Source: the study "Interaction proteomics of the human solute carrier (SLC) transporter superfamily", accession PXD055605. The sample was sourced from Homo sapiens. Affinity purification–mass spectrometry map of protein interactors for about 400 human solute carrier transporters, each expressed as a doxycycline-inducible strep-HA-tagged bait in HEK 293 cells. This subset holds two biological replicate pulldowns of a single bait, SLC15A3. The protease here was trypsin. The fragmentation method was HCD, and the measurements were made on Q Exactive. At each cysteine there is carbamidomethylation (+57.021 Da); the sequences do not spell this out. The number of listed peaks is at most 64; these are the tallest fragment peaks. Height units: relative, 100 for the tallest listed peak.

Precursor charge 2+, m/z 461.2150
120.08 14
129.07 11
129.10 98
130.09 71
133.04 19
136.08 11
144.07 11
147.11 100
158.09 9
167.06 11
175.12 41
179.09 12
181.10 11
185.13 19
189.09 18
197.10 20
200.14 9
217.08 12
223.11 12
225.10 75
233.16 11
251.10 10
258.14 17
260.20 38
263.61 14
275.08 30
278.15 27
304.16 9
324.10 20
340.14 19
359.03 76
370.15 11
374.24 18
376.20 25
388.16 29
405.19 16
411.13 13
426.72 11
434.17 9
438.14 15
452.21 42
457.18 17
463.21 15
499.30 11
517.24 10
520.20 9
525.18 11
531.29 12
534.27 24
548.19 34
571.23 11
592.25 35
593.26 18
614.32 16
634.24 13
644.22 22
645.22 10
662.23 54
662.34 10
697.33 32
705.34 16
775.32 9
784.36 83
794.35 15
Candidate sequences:
1) HSYCNLK (confidence 0.99)
Modifications: only the fixed ones | Formula: C39H60N12O12S | Theoretical neutral mass: 920.4174 Da | Error: -2.2 ppm | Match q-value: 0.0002 | Protein: MARVEL domain-containing protein 1 (MARVELD1, Q9BSK0) | Location: 123-129 | Observed mass: 920.415 Da | Order taken from the database: none
Fragment ions: 129.10 is y1-H2O+, 130.09 is y1-NH3+, 133.04 is immonium C(cam), 136.08 is immonium Y, 147.11 is y1+, 197.10 is a2+, 223.11 is int(SY-CO), 225.10 is b2+, 251.10 is int(SY), 260.20 is y2+, 275.08 is int(CN), 324.10 is int(YC), 370.15 is b3-H2O+, 374.24 is y3+, 388.16 is b3+, 411.13 is int(SYC), 438.14 is int(YCN), 452.21 is prec-H2O++, 517.24 is y4-NH3+, 520.20 is a4+, 525.18 is int(SYCN), 534.27 is y4+, 548.19 is b4+, 634.24 is a5+, 644.22 is b5-H2O+, 662.23 is b5+, 697.33 is y5+, 775.32 is b6+, 784.36 is y6+